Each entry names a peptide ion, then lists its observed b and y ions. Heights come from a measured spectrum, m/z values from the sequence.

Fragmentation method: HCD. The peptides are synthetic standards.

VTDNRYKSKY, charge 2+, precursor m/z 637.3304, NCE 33
201.123 12 <b2>
310.176 17 <y2>
397.208 20 <y3>
479.759 33 <y7^2>
546.793 100 <b9^2>
586.294 17 <b5>
587.796 33 <y9^2>
877.453 59 <b7>
964.485 29 <b8>
1073.537 23 <y8>

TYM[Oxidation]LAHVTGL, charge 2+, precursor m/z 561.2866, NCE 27
132.102 15 <y1>
189.123 26 <y2>
265.118 31 <b2>
290.171 15 <y3>
367.171 4 <b6^2>
389.239 2 <y4>
412.154 18 <b3>
416.705 8 <b7^2>
429.231 8 <y8^2>
467.229 6 <b8^2>
495.739 4 <b9^2>
510.763 16 <y9^2>
525.238 3 <b4>
526.298 19 <y5>
596.275 5 <b5>
597.336 21 <y6>
710.420 36 <y7>
733.334 15 <b6>
832.402 19 <b7>
857.455 100 <y8>
933.450 14 <b8>
990.471 9 <b9>
1020.518 4 <y9>

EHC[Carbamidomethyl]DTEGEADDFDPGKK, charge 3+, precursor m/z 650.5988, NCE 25
147.113 9 <y1>
215.145 53 <y4^2>
267.109 28 <b2>
272.658 1 <y5^2>
275.208 1 <y2>
322.111 1 <b5^2>
332.229 3 <y3>
346.192 15 <y6^2>
386.632 2 <b6^2>
403.706 15 <y7^2>
415.143 6 <b7^2>
427.139 6 <b3>
429.282 100 <y4>
461.219 19 <y8^2>
479.664 21 <b8^2>
496.738 41 <y9^2>
515.183 8 <b9^2>
542.166 5 <b4>
544.309 15 <y5>
561.259 5 <y10^2>
572.696 4 <b10^2>
589.770 18 <y11^2>
630.209 9 <b11^2>
643.214 11 <b5>
654.291 3 <y12^2>
691.377 22 <y6>
703.744 1 <b12^2>
704.815 8 <y13^2>
761.257 12 <b13^2>
762.328 10 <y14^2>
772.257 21 <b6>
806.404 25 <y7>
829.278 19 <b7>
842.344 43 <y15^2>
902.342 2 <b16^2>
910.873 1 <y16^2>
921.431 46 <y8>
958.321 30 <b8>
992.468 25 <y9>
1029.358 7 <b9>
1121.511 2 <y10>
1144.385 4 <b10>
1178.532 5 <y11>
1259.412 6 <b11>
1307.575 1 <y12>
1406.480 1 <b12>
1521.507 5 <b13>

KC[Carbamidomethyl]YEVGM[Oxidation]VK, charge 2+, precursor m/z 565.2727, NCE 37
147.113 99 <y1>
246.181 70 <y2>
289.133 67 <b2>
291.123 3 <b4^2>
340.657 3 <b5^2>
369.168 16 <b6^2>
393.217 27 <y3>
450.238 100 <y4>
452.196 11 <b3>
492.220 3 <b8^2>
549.307 72 <y5>
581.239 25 <b4>
678.349 51 <y6>
680.307 14 <b5>
737.329 47 <b6>
841.412 84 <y7>
884.364 16 <b7>
983.432 7 <b8>
1001.443 61 <y8>

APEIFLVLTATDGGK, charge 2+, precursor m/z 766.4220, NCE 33
147.113 67 <y1>
169.097 58 <b2>
204.134 28 <y2>
261.156 70 <y3>
298.140 100 <b3>
376.183 28 <y4>
411.224 24 <b4>
477.230 23 <y5>
548.267 21 <y6>
558.292 22 <b5>
649.315 54 <y7>
671.376 26 <b6>
762.399 79 <y8>
861.468 80 <y9>
974.552 62 <y10>
1121.620 56 <y11>
1234.704 19 <y12>

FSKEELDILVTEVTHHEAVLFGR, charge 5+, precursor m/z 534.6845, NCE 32
175.119 21 <y1>
232.140 10 <y2>
235.108 5 <b2>
379.209 61 <y3>
425.203 5 <b7^2>
464.754 7 <y8^2>
492.293 37 <y4>
499.260 8 <y13^3>
533.283 28 <y9^2>
583.807 19 <y10^2>
591.361 9 <y5>
621.288 23 <b5>
633.341 30 <y11^2>
662.398 26 <y6>
697.862 30 <y12^2>
748.386 100 <y13^2>
791.441 30 <y7>
797.920 24 <y14^2>
849.399 49 <b7>
854.462 14 <y15^2>
928.500 46 <y8>
962.483 41 <b8>
1004.505 6 <b17^2>
1065.559 7 <y9>
1075.567 6 <b9>

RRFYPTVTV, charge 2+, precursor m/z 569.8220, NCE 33
118.086 13 <y1>
219.134 100 <y2>
312.174 6 <b4^2>
313.210 10 <b2>
318.202 4 <y3>
360.701 10 <b5^2>
411.224 86 <b6^2>
460.278 10 <b3>
460.759 69 <b7^2>
511.283 65 <b8^2>
516.303 13 <y5>
623.341 12 <b4>
679.366 9 <y6>
821.442 6 <b6>
920.510 22 <b7>
982.536 6 <y8>

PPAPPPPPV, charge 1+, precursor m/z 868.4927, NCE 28
195.113 5 <b2>
215.139 3 <y2>
266.150 4 <b3>
312.192 17 <y3>
363.203 14 <b4>
409.245 56 <y4>
460.255 12 <b5>
506.297 62 <y5>
557.308 8 <b6>
603.350 100 <y6>
654.361 1 <b7>
674.387 13 <y7>
771.440 3 <y8>

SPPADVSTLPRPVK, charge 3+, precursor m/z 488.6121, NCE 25
147.113 1 <y1>
185.092 15 <b2>
282.145 1 <b3>
298.698 1 <y5^2>
343.234 1 <y3>
353.182 1 <b4>
355.240 1 <y6^2>
405.763 1 <y7^2>
449.279 1 <y8^2>
468.209 1 <b5>
498.814 2 <y9^2>
556.327 3 <y10^2>
561.301 1 <b11^2>
567.277 1 <b6>
591.846 7 <y11^2>
596.388 12 <y5>
640.372 100 <y12^2>
654.309 1 <b7>
659.362 1 <b13^2>
688.898 1 <y13^2>
709.472 2 <y6>
755.357 1 <b8>
810.520 3 <y7>
868.441 1 <b9>
897.552 5 <y8>
996.620 1 <y9>
1111.647 2 <y10>
1182.684 1 <y11>

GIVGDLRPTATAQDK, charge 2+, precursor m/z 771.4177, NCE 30
147.113 54 <y1>
171.113 32 <b2>
262.140 67 <y2>
390.198 21 <y3>
461.235 23 <y4>
550.807 100 <y10^2>
562.283 20 <y5>
636.831 11 <y12^2>
686.365 50 <y13^2>
711.415 39 <b7>
742.907 8 <y14^2>
831.421 29 <y8>
980.552 9 <b10>
1081.600 10 <b11>
1100.606 27 <y10>
1152.637 29 <b12>
1272.654 30 <y12>
1280.696 45 <b13>
1371.723 12 <y13>
1395.723 25 <b14>

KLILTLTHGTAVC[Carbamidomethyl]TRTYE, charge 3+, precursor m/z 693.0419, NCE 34
148.060 76 <y1>
242.186 75 <b2>
311.124 11 <y2>
355.270 26 <b3>
460.800 10 <b8^2>
468.354 6 <b4>
489.311 11 <b9^2>
539.835 9 <b10^2>
568.273 7 <y4>
647.796 66 <y11^2>
669.320 22 <y5>
682.486 6 <b6>
698.320 21 <y12^2>
754.862 17 <y13^2>
783.534 11 <b7>
805.386 42 <y14^2>
829.351 56 <y6>
861.928 39 <y15^2>
918.470 54 <y16^2>
928.419 37 <y7>
975.012 20 <y17^2>
999.456 39 <y8>
1100.504 33 <y9>
1157.526 100 <y10>
1294.584 26 <y11>
1395.632 9 <y12>

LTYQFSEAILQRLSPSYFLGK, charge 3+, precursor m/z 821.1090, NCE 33
147.113 26 <y1>
204.134 100 <y2>
215.139 54 <b2>
317.218 59 <y3>
464.287 39 <y4>
627.350 15 <y5>
704.901 19 <y12^2>
761.443 20 <y13^2>
796.962 25 <y14^2>
811.435 51 <y7>
861.483 18 <y15^2>
898.467 14 <y8>
904.999 48 <y16^2>
978.533 89 <y17^2>
1042.562 18 <y18^2>
1124.094 16 <y19^2>
1174.618 11 <y20^2>
1295.711 12 <y11>
1408.795 19 <y12>

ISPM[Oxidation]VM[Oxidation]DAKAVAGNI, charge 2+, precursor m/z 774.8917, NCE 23
201.123 1 <b2>
246.145 2 <y2>
303.166 2 <y3>
374.203 6 <y4>
445.212 1 <b4>
588.294 1 <b11^2>
623.812 2 <b12^2>
652.323 2 <b13^2>
674.834 100 <y13^2>
691.315 1 <b6>
709.344 5 <b14^2>
718.350 8 <y14^2>
858.468 1 <y9>
877.379 1 <b8>
1005.503 3 <y10>
1104.572 2 <y11>
1175.580 4 <b11>
1246.617 2 <b12>
1303.638 1 <b13>
1348.660 1 <y13>

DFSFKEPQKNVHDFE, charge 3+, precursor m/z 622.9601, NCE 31
148.060 45 <y1>
263.103 100 <b2>
295.129 42 <y2>
350.135 28 <b3>
410.156 4 <y3>
444.714 6 <y7^2>
490.230 3 <b8^2>
497.203 3 <b4>
547.215 42 <y4>
554.277 2 <b9^2>
557.270 37 <y9^2>
621.791 5 <y10^2>
625.298 5 <b5>
646.283 10 <y5>
660.833 2 <b11^2>
685.839 39 <y11^2>
729.362 30 <b12^2>
754.341 29 <b6>
759.373 30 <y12^2>
760.326 27 <y6>
786.876 18 <b13^2>
802.889 100 <y13^2>
851.393 3 <b7>
860.410 4 <b14^2>
876.423 6 <y14^2>
888.421 23 <y7>
979.452 3 <b8>
1113.532 53 <y9>
1242.575 8 <y10>
1320.658 2 <b11>
1370.670 3 <y11>